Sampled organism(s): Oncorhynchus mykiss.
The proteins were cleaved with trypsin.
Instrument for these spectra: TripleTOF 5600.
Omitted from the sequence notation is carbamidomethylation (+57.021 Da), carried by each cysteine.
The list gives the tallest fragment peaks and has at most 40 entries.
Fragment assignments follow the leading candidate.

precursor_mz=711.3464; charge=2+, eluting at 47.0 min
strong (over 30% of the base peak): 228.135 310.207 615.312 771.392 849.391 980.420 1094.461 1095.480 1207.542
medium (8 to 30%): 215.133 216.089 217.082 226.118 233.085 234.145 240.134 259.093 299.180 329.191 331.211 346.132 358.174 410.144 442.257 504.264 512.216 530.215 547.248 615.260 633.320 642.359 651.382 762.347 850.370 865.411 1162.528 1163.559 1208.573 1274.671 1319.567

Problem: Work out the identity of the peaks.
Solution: 310.207 (b3-H2O); 504.264 (y4); 762.347 (y6); 980.420 (y8); 1094.461 (y9); 1207.542 (y10)

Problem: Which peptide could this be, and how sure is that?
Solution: LTLNMSEEEVEK (very strong, 99%)

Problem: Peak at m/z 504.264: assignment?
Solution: m/z 504.264 is y4: the last 4 residues (EVEK), charge 1+.